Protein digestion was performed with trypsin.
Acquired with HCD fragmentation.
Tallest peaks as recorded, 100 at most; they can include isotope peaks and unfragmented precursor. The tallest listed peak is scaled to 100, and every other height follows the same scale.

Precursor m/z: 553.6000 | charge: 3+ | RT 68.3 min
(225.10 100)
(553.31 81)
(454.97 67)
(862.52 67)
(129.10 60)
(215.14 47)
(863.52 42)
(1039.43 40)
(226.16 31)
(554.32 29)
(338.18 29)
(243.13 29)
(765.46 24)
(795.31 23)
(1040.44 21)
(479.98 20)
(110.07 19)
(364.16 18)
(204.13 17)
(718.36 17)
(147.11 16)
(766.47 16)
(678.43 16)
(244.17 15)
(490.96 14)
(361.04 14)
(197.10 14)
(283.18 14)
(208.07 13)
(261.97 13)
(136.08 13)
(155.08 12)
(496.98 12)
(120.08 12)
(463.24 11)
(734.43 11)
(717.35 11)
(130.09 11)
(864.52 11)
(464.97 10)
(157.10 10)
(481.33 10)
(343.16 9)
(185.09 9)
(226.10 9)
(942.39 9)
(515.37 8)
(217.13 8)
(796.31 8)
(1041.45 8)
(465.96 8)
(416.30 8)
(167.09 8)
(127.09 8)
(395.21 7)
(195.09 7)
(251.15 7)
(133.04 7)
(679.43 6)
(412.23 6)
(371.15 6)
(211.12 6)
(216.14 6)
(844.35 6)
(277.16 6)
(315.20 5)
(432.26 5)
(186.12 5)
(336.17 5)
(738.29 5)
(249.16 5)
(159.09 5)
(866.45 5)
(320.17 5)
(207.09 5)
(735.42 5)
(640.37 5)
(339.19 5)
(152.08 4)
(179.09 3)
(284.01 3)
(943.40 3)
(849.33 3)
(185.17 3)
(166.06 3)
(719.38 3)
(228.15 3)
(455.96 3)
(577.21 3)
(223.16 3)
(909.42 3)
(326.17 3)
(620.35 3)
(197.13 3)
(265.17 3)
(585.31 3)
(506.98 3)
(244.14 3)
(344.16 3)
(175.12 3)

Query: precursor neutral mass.
Evaluating 3 × (m/z − 1.00728) gives 1657.778 Da.

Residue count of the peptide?
15 residues long.

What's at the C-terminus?
Lysine, i.e. K.

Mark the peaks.
y1 +K at 147.11; y2 +G at 204.13; y3 +C[Carbamidomethyl] at 364.16; y4 +V at 463.24; y6 +C[Carbamidomethyl]D at 738.29; y7 +G at 795.31; y8 +F at 942.39; y9 +P at 1039.43; b2 +SH at 225.10; b3 +L at 338.18; b4 +G at 395.21; b6 +PK at 620.35; y1-18 at 129.10; y1-17 at 130.09; y2-18 at 186.12; b2-18 at 207.09; b3-18 at 320.17; a2 at 197.10; int. GPK at 283.18; int. PFGC[Carbamidomethyl]D at 577.21; imm(H) at 110.07; imm(F) at 120.08; imm(C(cam)) at 133.04; b2 isotope at 226.10; b3 isotope at 339.19; y7 isotope at 796.31; y8 isotope at 943.40; y9 isotope at 1040.44; y9 2nd isotope at 1041.45

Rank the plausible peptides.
{"SHLGPKPFGC[Carbamidomethyl]DVC[Carbamidomethyl]GK": 0.99}

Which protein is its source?
Zinc finger protein 48 (ZNF48, Q96MX3), residues 296 to 310.

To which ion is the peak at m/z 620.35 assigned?
That peak, m/z 620.35, is b6: the first 6 residues (SHLGPK), charge 1+.